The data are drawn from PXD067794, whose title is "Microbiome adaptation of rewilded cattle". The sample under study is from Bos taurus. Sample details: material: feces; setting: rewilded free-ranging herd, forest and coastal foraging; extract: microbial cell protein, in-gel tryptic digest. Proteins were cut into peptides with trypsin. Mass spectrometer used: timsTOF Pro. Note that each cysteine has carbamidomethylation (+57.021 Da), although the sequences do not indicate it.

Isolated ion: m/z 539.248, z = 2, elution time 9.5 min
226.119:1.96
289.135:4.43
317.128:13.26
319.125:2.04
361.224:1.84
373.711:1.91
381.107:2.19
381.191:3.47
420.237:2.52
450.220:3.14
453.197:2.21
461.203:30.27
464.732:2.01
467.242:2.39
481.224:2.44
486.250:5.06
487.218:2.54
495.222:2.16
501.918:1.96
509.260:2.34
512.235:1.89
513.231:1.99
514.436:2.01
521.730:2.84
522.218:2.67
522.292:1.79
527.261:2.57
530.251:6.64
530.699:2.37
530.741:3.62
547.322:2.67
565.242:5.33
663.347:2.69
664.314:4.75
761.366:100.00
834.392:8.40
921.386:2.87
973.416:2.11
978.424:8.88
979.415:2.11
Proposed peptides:
1. VGCPVDDTSK, firm, 99%
Chemical formula: C43H72N12O18S
Monoisotopic mass: 1076.4808 Da
Share of listed intensity explained: 72%
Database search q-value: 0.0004
Protein match: Bile salt-activated lipase (CEL, P30122)
Species: Bos taurus
Order not fixed by the main ion series: D7-K10
Labelled peaks: a3 (289.135) | b3 (317.128) | y7^2 (381.191) | y4 (450.220) | y8^2 (461.203) | p-18^2 (530.251) | p-17^2 (530.741) | y5 (565.242) | y6 (664.314) | y7 (761.366) | y8 (921.386) | y9 (978.424)